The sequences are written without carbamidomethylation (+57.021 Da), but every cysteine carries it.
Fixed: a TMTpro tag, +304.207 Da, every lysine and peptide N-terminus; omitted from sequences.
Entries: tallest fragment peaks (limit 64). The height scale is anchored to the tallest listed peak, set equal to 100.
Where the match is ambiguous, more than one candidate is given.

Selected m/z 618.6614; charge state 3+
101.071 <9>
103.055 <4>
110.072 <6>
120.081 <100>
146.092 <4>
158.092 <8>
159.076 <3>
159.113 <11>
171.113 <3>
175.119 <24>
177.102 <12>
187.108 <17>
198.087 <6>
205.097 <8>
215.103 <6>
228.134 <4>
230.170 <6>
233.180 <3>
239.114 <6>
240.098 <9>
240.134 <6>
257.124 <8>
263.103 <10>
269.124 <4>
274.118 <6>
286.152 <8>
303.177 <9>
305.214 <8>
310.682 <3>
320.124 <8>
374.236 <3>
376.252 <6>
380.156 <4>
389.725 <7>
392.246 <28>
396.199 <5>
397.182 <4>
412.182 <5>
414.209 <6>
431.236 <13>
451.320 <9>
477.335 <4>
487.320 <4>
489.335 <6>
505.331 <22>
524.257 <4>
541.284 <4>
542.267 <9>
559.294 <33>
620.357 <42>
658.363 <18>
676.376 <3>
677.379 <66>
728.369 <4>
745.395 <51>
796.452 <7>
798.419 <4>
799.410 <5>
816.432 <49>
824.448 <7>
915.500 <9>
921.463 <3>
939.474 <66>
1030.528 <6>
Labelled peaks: y(1) = 175.119, y(2) = 303.177, y(3) = 431.236, y(4) = 559.294, y(5) = 658.363, y(6) = 745.395, y(7) = 816.432, y(8) = 915.500, y(9) = 1030.528, b(1) = 392.246, b(2) = 505.331, b(3) = 620.357, b(4) = 677.379, b(5) = 824.448, b(6) = 939.474, y(1)-NH3 = 158.092, y(2)-NH3 = 286.152, y(3)-NH3 = 414.209, y(4)-H2O = 541.284, y(4)-NH3 = 542.267, y(6)-NH3 = 728.369, y(7)-H2O = 798.419, y(7)-NH3 = 799.410, b(2)-H2O = 487.320, b(6)-H2O = 921.463, a(2) = 477.335, a(5) = 796.452, internal-AS = 159.076, internal-SV-CO = 159.113, internal-VA = 171.113, internal-GF-CO = 177.102, internal-SV = 187.108, internal-GF = 205.097, internal-DV = 215.103, internal-VQ = 228.134, internal-QQ = 257.124, internal-FD = 263.103, internal-DGF = 320.124, Q immonium = 101.071, F immonium = 120.081, tag ion = 305.214
Match: SLDGFDVASVQQQR
Certainty: 0.99
Precursor error: +1.1 ppm
Explained intensity: 86%
Cleavages seen: 13 of 13
Organism: Homo sapiens
Observed mass: 1852.962 Da

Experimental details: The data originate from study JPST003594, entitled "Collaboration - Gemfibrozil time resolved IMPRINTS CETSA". The sample comes from Homo sapiens. Conditions of this sample: strain: PC3; fraction: 8. The sample was digested using trypsin. Recorded with HCD fragmentation (instrument: Q Exactive).